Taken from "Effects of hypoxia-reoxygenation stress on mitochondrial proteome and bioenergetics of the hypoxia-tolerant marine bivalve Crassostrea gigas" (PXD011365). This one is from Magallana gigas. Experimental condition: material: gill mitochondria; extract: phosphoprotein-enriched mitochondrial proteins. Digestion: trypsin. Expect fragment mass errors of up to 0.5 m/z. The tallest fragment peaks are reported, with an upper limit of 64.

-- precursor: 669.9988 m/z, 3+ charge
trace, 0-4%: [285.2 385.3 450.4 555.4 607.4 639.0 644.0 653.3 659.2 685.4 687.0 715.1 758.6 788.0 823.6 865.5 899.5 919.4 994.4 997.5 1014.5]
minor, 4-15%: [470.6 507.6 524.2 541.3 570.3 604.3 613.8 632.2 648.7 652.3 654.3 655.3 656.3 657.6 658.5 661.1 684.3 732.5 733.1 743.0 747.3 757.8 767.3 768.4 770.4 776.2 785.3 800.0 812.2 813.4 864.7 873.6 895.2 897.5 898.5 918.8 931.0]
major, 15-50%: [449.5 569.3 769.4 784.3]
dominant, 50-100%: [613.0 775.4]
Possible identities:
- DFFNFLPLSNEDPSPIR (prob. 0.99)
Modified residues: none; Elemental formula: C93H134N22O28; Monoisotopic mass: 2006.9738 Da; Share of listed intensity explained: 45%; Bonds covered: 8 of 16; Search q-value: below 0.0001; Precursor neutral mass: 2006.975 Da
Labelled peaks:
mz,ion
385.3,y3+
524.2,b4+
569.3,y5+
570.3,y5+ M+1
604.3,y11-NH3++ or y11-H2O++
613.0,y11++
684.3,y6+
685.4,y6+ M+1
743.0,y13++
767.3,b6-NH3+
768.4,b6-NH3+ M+1
784.3,b6+
785.3,b6+ M+1
800.0,y14++
873.6,y15++
994.4,b8+
1014.5,y9+